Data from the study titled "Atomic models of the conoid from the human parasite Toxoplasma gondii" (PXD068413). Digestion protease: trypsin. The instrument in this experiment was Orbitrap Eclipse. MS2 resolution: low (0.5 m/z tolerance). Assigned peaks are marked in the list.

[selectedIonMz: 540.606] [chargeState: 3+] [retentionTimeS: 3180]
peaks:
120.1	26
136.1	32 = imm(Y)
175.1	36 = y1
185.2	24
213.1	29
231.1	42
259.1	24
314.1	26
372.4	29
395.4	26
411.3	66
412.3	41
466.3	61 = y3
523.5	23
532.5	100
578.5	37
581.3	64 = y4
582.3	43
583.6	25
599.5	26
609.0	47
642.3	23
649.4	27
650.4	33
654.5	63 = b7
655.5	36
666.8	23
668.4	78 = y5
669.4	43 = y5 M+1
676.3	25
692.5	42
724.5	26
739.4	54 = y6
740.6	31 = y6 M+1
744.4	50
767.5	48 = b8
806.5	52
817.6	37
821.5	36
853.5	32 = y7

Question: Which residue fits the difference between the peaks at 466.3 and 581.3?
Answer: Observed difference: 115.0. Matching residue: aspartate (D). Residue mass: 115.0.

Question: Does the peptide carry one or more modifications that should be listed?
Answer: No, none to report.

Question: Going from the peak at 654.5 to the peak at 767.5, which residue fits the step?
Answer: The spacing of 113.0 matches leucine or isoleucine (L/I), whose residue mass is 113.1.

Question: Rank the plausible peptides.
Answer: LPSEVAGLNASDQYR
Match confidence: 99%

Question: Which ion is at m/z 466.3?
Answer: The annotation at m/z 466.3 is y3, which stands for the last 3 residues (QYR), charge 1+.

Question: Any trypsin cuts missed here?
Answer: Missed cleavages: none.

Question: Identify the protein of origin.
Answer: NLI interacting factor family phosphatase (TGME49_202550, S8F348), residues 2014 to 2028.

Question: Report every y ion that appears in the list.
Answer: y1, y3, y4, y5, y6 and y7.